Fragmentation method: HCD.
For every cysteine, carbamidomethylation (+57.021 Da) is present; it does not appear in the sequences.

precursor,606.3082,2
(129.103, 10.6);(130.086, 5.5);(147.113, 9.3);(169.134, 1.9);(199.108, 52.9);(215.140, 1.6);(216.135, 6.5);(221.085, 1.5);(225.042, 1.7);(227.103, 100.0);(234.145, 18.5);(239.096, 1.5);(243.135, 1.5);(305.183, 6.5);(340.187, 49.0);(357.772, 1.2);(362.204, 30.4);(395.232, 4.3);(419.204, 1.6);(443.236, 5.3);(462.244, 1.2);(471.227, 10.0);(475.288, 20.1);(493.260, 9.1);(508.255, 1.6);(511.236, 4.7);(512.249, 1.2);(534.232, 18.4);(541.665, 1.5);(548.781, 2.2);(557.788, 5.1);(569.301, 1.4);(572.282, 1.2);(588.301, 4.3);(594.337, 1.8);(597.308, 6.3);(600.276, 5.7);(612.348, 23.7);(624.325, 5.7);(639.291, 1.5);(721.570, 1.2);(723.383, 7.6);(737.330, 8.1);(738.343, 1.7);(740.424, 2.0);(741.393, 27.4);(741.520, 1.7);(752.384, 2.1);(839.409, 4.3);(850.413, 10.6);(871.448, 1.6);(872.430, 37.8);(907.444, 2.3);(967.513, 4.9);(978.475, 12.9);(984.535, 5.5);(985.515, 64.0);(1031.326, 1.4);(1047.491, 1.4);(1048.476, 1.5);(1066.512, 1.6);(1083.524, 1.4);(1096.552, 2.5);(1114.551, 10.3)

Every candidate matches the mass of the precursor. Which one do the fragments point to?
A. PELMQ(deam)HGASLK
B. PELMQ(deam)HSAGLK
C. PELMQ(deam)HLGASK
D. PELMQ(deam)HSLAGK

Pick C, PELMQ(deam)HLGASK.

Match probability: 99%
Fragment ions: b2 (227.103), y9 (985.515), a2 (199.108), b3 (340.187), y8 (872.430), y4 (362.204), y7 (741.393), y6 (612.348), y5 (475.288), y2 (234.145), b9 (978.475), y1-H2O (129.103), b7 (850.413), y10 (1114.551), b4 (471.227), y1 (147.113), y9++ (493.260), b6 (737.330), y7-H2O (723.383), y3 (305.183), y2-H2O (216.135), parent-H2O++ (597.308), b5 (600.276), y1-NH3 (130.086), a4 (443.236), y10++ (557.788), y9-H2O (967.513), internal-LMQ(deam)H (511.236), y10-H2O (1096.552), b8 (907.444), y10-H2O++ (548.781), y6-H2O (594.337), internal-EL-CO (215.140), b10-NH3 (1048.476), internal-EL (243.135), b10-H2O (1047.491)